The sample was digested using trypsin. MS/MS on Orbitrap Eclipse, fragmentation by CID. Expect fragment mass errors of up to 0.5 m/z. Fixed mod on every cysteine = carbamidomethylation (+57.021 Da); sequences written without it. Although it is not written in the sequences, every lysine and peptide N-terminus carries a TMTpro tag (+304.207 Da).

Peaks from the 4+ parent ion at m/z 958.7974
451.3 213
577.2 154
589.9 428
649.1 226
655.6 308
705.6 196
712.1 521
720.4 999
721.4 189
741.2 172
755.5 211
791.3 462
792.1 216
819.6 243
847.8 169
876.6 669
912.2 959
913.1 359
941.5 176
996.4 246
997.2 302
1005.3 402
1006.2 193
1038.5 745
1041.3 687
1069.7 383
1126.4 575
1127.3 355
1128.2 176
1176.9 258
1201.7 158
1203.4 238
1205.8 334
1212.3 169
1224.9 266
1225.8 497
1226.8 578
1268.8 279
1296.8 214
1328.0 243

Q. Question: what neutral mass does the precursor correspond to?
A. Subtract 1.00728 from the m/z and multiply the result by 4: 3831.160 Da.

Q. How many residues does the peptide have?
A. Residue count: 27.

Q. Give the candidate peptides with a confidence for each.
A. TKPQDMISAGGESVAGITAISGKPGDK (near certain)

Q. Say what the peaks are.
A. 451.3 = y1 | 577.2 = y5(2+) | 589.9 = b5(2+) | 649.1 = y7(2+) | 655.6 = b6(2+) | 705.6 = y8(2+) | 712.1 = b7(2+) | 720.4 = y4 | 721.4 = y4 13C | 741.2 = y9(2+) | 755.5 = b8(2+) | 819.6 = b10(2+) | 876.6 = y12(2+) | 912.2 = y13(2+) | 1005.3 = y15(2+) | 1038.5 = b23(3+) | 1041.3 = b15(2+) | 1069.7 = y16(2+) or b16(2+) | 1126.4 = b17(2+) or y18(2+) | 1176.9 = b18(2+) | 1203.4 = b19-H2O(2+) | 1205.8 = y20(2+) | 1212.3 = b19(2+) | 1268.8 = b20(2+) | 1296.8 = y7 | 1328.0 = y22(2+)

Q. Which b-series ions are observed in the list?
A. b5, b6, b7, b8, b10, b15, b18, b19, b20 and b23.

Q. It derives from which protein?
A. Calpastatin (CAST, P20810), residues 101 to 127.